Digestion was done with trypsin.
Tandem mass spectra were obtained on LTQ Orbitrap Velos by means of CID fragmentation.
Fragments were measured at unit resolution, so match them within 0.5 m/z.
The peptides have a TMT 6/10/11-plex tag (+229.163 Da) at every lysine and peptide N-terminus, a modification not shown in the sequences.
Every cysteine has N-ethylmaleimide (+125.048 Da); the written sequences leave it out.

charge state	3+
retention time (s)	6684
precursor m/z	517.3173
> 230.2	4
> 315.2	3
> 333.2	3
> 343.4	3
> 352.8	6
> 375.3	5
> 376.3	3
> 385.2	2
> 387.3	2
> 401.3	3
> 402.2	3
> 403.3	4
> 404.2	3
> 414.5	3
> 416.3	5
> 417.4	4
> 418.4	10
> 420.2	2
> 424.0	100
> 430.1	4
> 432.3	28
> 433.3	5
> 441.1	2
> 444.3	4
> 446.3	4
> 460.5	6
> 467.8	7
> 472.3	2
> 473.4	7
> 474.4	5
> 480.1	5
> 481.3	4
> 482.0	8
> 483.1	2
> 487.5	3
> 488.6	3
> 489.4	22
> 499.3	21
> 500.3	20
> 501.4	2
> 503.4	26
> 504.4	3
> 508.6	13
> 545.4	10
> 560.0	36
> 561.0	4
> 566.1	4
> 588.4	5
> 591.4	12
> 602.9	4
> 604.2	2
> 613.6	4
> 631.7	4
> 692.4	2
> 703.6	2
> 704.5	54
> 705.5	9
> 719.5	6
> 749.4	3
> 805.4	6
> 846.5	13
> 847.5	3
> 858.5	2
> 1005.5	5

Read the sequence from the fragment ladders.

In neutral form, the 3+ precursor at m/z 517.3173 has a mass of 1548.930 Da.

From the C-terminus, the y series, with water plus one proton (19.018) as its origin:
y(n) 432.3: +413.3 = a gap that this step does not resolve
y(n) 545.4: +113.1 = L/I
y(n) 692.4: +147.0 = F
y(n) 749.4: +57.0 = G
y(n) 846.5: +97.1 = P
From the final y ion to the whole peptide (MH+): 703.4 = a gap that this step does not resolve

b series | from N-terminus | start H+ (1.007):
b1 343.4: +342.4 = L/I with the terminal +229.16
b2 444.3: +100.9 = T
b3 591.4: +147.1 = F
b4 704.5: +113.1 = L/I
b6 858.5: +154.0 = possibly G + P
b7 1005.5: +147.0 = F

Partial sequence: LTFLPGFL<413.3>. Each L may be isoleucine.

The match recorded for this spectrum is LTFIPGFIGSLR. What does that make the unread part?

GSLR weighs 413.239, for the gap of 413.3.
Its calculated mass is 1548.923 Da, and the precursor gives 1548.930.

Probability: 99%
Fragment matches: 432.3 is y4; 545.4 is y5 +I; 692.4 is y6 +F; 749.4 is y7 +G; 846.5 is y8 +P; 424.0 is y8^2; 343.4 is b1 +L; 444.3 is b2 +T; 591.4 is b3 +F; 704.5 is b4 +I; 858.5 is b6 +PG; 1005.5 is b7 +F; 503.4 is b7^2; 560.0 is b8^2 +I; 588.4 is b9^2 +G; 433.3 is y4 isotope; 705.5 is b4 isotope; 847.5 is y8 isotope